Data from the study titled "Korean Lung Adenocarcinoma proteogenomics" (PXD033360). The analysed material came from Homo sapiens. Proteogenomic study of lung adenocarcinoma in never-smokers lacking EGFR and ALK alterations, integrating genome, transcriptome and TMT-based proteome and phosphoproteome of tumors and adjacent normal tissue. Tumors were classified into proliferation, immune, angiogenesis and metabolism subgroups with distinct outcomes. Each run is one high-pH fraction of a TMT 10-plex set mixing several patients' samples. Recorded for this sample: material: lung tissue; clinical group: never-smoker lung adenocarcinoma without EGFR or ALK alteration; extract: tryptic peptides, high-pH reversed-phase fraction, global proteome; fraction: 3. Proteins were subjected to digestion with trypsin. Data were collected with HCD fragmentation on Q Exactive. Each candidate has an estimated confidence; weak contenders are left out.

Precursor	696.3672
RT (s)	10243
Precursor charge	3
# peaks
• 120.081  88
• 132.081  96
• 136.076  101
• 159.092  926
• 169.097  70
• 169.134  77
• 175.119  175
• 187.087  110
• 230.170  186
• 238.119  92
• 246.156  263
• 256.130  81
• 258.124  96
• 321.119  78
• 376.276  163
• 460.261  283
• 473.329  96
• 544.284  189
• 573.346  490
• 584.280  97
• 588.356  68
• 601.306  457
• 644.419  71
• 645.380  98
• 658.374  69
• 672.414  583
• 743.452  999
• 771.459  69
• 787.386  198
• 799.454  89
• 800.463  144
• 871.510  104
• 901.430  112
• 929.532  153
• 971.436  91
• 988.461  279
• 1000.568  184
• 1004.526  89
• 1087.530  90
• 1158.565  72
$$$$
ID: [TMT6plex]-TELVAWAVSNWGPNSAR [secure]
Intensity explained: 77%
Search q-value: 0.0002
Observed mass: 2086.080 Da
Order taken from the database: T1-E2, P13-S15
Ion assignments:
- imm W, 159.09
- y1, 175.12
- whole tag, 230.17
- y2, 246.16
- internal AW, 258.12
- b2, 460.26
- y5, 544.28
- b3, 573.35
- y6-NH3, 584.28
- y6, 601.31
- a4, 644.42
- b4, 672.41
- b5, 743.45
- y7, 787.39
- y8, 901.43
- b6, 929.53
- y9-NH3, 971.44
- y9, 988.46
- b7, 1000.57
- y10, 1087.53
- y11, 1158.57